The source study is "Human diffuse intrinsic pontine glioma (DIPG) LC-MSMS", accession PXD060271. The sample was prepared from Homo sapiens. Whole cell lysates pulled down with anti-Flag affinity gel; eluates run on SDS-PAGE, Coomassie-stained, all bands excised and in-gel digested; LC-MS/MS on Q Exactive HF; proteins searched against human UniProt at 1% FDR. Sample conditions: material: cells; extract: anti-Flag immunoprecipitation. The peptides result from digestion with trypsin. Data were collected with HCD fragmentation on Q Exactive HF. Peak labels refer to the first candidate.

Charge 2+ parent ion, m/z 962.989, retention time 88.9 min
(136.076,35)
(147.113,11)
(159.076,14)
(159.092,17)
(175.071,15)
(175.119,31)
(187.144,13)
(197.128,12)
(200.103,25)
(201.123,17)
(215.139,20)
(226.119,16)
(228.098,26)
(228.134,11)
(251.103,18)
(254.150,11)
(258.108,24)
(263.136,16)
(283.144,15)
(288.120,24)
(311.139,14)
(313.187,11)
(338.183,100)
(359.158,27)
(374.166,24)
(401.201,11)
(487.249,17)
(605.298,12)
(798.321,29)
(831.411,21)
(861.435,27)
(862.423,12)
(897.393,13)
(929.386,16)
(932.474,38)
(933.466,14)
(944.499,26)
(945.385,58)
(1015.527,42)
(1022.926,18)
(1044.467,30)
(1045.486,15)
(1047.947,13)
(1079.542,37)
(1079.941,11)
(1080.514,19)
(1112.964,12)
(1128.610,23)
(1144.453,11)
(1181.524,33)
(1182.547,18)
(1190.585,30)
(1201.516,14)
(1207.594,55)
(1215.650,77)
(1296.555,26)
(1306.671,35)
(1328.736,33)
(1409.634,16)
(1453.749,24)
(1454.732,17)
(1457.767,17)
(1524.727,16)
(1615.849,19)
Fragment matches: y1 147.113 | y7 861.435 | y8 932.474 | y9 1079.542 | y10 1207.594 | y11 1306.671 | y12 1453.749 | b2 215.139 | b4 401.201 | y10-NH3 1190.585 | b2-H2O 197.128 | b3-H2O 254.150 | a2 187.144 | GEA internal 258.108 | TGE internal 288.120 | TGEA internal 359.158
Possible sequences:
#1 ITGEAFVQFASQE[+57.0215]LAEK [toss-up]
#2 ITGEAFVQFASQELAE[+57.0215]K [long shot]
These differ only in where the modification sits.